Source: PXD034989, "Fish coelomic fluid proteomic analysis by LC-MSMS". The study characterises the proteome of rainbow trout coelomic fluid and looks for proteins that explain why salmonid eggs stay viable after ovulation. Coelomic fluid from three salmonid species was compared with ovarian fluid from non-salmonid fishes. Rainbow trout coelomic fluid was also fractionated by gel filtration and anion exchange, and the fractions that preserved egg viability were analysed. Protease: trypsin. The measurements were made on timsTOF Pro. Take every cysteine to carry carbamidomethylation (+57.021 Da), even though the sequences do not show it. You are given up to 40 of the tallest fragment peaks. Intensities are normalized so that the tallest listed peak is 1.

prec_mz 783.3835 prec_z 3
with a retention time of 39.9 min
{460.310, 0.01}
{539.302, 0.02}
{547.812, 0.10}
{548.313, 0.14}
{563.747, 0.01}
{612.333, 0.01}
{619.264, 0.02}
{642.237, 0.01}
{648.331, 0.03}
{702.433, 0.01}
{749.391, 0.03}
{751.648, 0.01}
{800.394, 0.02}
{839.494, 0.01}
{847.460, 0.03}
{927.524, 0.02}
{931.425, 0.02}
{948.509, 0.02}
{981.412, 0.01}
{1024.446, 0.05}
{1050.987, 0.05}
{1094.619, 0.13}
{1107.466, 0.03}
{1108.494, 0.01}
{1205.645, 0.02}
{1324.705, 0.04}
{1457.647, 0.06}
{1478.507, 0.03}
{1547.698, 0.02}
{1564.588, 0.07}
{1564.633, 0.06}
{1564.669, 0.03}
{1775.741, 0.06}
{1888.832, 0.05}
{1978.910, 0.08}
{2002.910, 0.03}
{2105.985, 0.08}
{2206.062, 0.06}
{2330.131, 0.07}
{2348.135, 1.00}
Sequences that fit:
1) AAVKDYTCDTEPASHEILVTK | 0.99
PTMs: only the fixed ones; Formula: C101H162N26O36S; Matched intensity: 77%; Cleavages seen: 12 of 20; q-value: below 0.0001
Peak labels:
- 460.310: y4
- 702.433: y6
- 839.494: y7
- 1094.619: y10
- 547.812: y10^2
- 612.333: y11^2
- 1324.705: y12
- 800.394: y14^2
- 1978.910: y17
- 2206.062: y19
- 648.331: b6
- 749.391: b7
- 1024.446: b9
- 1775.741: b16
- 1888.832: b17
- 1050.987: b19^2
- 539.302: y10-NH3^2
- 1205.645: y11-H2O
- 1107.466: b10-H2O
- 619.264: b11-NH3^2
- 2348.135: precursor
- 548.313: y10^2 13C